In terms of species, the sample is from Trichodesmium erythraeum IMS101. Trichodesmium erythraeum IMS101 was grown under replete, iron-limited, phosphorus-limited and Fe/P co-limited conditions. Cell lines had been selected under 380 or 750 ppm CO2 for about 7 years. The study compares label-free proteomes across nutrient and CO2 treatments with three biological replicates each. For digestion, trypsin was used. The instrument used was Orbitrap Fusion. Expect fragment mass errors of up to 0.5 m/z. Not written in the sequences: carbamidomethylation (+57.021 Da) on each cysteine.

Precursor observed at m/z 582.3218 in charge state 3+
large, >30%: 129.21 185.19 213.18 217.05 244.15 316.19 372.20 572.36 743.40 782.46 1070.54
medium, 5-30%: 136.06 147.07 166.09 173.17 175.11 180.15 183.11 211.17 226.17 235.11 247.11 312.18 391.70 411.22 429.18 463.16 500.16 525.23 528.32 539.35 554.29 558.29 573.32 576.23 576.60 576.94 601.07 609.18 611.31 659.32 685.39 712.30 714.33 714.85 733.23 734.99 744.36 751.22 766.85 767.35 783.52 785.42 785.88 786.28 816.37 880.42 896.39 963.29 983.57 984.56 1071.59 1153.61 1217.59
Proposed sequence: IVSEVM(+15.99)SSNPITVKPK
Confidence in the match: near certain
Monoisotopic mass: 1743.9441 Da
Error: -0.3 ppm
Intensity explained: 53%
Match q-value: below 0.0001
Protein: Putative signal transduction protein with CBS domains (Tery_2240, Q112V5)
Location: 5-20
Neutral mass: 1743.944 Da
Residues the ladder does not order: S3-E4, T12-V13
Ion assignments:
185.19  a(2)+
572.36  y(5)+
782.46  y(7)+
244.15  y(2)+
372.20  y(3)+
1070.54  y(10)+
213.18  b(2)+
573.32  y(5)+ isotope
783.52  y(7)+ isotope
685.39  y(6)+
411.22  b(4)-H2O+
1071.59  y(10)+ isotope
609.18  y(11)++
896.39  y(8)+
429.18  b(4)+
983.57  y(9)+
751.22  b(14)++
1217.59  y(11)+
576.60  precursor-H2O+++
767.35  y(14)++
391.70  y(7)++
528.32  b(5)+
659.32  y(12)++
816.37  y(15)++
963.29  b(9)+
554.29  y(5)-H2O+
147.07  y(1)+